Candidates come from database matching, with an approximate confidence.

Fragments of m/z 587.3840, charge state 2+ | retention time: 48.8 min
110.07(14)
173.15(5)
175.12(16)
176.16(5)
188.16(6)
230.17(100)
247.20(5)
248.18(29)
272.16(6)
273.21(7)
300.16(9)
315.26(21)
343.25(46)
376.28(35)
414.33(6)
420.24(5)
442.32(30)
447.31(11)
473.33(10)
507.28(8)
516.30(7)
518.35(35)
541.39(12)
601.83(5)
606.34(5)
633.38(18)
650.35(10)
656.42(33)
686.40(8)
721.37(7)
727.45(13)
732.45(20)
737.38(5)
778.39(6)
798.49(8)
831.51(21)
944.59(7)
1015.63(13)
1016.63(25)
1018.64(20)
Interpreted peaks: 230.17 [intact tag], 315.26 [a1], 343.25 [b1], 376.28 [y1], 414.33 [a2], 442.32 [b2], 447.31 [y2], 518.35 [y3], 541.39 [b3], 633.38 [y4], 656.42 [b4], 727.45 [b5], 732.45 [y5], 798.49 [b6], 831.51 [y6]
Candidates, best first:
1) (+229.16)-LVVDAAK(+229.16): 99%
PTMs: a TMT 6/10/11-plex tag on the N-terminus and a TMT 6/10/11-plex tag on K7
Molecular formula: C48[13C]8H98N10[15N]2O14
Calculated monoisotopic mass: 1172.7535 Da
Mass error: -0.0 ppm
Matched intensity: 63%
Measured neutral mass: 1172.753 Da

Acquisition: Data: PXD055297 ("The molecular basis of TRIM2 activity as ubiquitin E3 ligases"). The study's record names Homo sapiens and Mus musculus. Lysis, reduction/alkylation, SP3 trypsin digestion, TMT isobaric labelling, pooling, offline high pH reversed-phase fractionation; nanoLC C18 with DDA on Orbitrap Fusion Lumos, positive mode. Sample details: method: TMT isobaric labelling, high pH reversed-phase fractionation, nanoLC-MS/MS DDA; fraction: fraction 3. Digestion: trypsin. How were the ions fragmented? By HCD.